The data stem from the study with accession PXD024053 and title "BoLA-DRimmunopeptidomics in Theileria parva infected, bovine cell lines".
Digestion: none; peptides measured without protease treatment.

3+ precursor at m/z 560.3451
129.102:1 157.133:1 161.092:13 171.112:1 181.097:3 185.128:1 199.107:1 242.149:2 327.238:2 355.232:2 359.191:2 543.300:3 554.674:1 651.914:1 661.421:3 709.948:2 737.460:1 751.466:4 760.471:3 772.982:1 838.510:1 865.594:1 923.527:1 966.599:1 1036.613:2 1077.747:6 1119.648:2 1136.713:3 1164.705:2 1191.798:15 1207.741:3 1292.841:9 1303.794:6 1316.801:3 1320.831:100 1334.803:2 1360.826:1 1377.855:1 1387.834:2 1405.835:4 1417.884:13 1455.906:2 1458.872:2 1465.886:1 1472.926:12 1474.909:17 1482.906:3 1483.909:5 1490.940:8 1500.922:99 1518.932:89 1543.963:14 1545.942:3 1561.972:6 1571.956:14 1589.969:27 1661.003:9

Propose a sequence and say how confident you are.
LAGLKILRVINEPTAA [0.99]

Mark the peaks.
b(12)	1320.831
b(14)-H2O	1500.922
b(14)	1518.932
b(15)	1589.969
b(11)	1191.798
b(15)-H2O	1571.956
y(2)	161.092
b(13)	1417.884
a(12)	1292.841
a(14)	1490.940
a(15)	1561.972
b(10)	1077.747
b(12)-NH3	1303.794
int(PT-H2O)	181.097
a(4)	327.238
b(3)	242.149
y(4)	359.191
b(4)	355.232
b(2)	185.128
a(2)	157.133
int(GL)	171.112
b(8)	865.594
int(PT)	199.107
b(12)-H2O++	651.914
prec-NH3+++	554.674

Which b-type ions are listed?
b2, b3, b4, b8, b10, b11, b12, b13, b14 and b15.

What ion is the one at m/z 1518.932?
m/z 1518.932 corresponds to b(14), i.e. the first 14 residues (LAGLKILRVINEPT), charge 1+.

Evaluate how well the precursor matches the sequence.
Calculated m/z: 560.3453; error: -0.4 ppm.

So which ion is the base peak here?
m/z 1320.831 = b(12); the first 12 residues (LAGLKILRVINE), charge 1+.